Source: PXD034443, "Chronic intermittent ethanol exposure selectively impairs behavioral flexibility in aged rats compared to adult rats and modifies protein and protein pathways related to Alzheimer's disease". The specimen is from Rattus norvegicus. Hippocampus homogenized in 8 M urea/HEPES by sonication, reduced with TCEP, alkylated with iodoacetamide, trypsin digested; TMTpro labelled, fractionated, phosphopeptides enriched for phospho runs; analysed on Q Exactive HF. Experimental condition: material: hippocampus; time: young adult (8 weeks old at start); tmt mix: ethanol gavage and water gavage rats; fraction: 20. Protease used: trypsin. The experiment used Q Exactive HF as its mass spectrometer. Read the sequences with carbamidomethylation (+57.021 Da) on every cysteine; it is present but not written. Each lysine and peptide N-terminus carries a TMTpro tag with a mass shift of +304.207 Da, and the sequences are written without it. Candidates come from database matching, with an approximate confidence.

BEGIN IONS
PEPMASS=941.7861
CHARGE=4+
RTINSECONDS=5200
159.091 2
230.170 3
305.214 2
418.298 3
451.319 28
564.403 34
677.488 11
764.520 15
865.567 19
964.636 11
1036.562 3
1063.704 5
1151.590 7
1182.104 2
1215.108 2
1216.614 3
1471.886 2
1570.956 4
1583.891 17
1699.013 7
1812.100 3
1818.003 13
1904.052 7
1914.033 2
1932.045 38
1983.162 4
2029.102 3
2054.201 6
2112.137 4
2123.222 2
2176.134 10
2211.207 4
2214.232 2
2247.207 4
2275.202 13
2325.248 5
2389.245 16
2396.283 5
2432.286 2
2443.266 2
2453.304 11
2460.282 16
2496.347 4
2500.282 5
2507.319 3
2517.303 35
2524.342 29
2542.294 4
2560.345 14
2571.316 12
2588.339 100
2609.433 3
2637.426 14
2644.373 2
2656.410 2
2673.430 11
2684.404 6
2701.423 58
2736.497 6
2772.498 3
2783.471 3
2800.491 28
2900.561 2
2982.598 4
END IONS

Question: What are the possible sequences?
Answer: LFLNEDDKPHNPM[Oxidation]VNAGAIVVTSLIK - very high, 99%

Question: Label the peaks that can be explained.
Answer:
  451.319 y1
  564.403 y2
  677.488 y3
  764.520 y4
  865.567 y5
  964.636 y6
  1063.704 y7
  418.298 b1
  1036.562 b6
  1151.590 b7
  1583.891 b8
  1818.003 b10
  1932.045 b11
  2029.102 b12
  2176.134 b13
  2275.202 b14
  2389.245 b15
  2460.282 b16
  2517.303 b17
  2588.339 b18
  2701.423 b19
  2800.491 b20
  1914.033 b11-H2O
  2112.137 b13-CH4SO
  2211.207 b14-CH4SO
  2325.248 b15-CH4SO
  2396.283 b16-CH4SO
  2443.266 b16-NH3
  2453.304 b17-CH4SO
  2500.282 b17-NH3
  2524.342 b18-CH4SO
  2571.316 b18-NH3
  2637.426 b19-CH4SO
  2684.404 b19-NH3
  2736.497 b20-CH4SO
  2783.471 b20-NH3
  2982.598 b22-H2O
  1904.052 a11
  2247.207 a14
  2432.286 a16
  2560.345 a18
  2673.430 a19
  2772.498 a20
  305.214 tag ion

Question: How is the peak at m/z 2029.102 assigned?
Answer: The signal at m/z 2029.102 corresponds to b12, namely the first 12 residues (LFLNEDDKPHNP), charge 1+.

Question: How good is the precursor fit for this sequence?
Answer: Computed m/z 941.7864, giving -0.3 ppm error.